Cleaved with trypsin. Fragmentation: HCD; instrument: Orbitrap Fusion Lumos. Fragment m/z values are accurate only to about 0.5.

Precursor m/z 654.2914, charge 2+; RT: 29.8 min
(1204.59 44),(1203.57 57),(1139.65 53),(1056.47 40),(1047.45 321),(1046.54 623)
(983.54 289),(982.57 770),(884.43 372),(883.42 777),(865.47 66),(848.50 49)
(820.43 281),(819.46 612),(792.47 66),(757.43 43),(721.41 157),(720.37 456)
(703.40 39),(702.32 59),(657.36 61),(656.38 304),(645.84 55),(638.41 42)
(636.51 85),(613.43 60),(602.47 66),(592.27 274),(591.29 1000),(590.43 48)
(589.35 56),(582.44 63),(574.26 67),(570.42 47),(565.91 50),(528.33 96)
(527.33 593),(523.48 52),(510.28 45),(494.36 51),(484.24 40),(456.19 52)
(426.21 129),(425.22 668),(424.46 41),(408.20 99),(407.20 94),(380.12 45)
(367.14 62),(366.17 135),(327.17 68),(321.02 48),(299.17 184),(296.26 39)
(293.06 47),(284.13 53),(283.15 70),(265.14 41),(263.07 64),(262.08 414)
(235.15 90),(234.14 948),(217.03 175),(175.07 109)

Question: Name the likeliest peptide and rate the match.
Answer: NFYYEPAM[Oxidation]TR - 99%

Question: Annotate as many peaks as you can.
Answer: y1 at 175.07 | a2 at 234.14 | b2 at 262.08 | y5++ at 296.26 | b3-H2O at 407.20 | b3-NH3 at 408.20 | b3 at 425.22 | b3 iso1 at 426.21 | y4 at 494.36 | y5-NH3 at 574.26 | y5 at 591.29 | y5 iso1 at 592.27 | y6-H2O at 702.32 | y6 at 720.37 | y6 iso1 at 721.41 | y7-H2O at 865.47 | y7 at 883.42 | y7 iso1 at 884.43 | y8 at 1046.54 | y8 iso1 at 1047.45

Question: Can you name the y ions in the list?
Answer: y1, y4, y5, y6, y7 and y8.

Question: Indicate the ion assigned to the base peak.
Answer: Assignment for m/z 591.29: y5, i.e. the last 5 residues (PAMTR), charge 1+.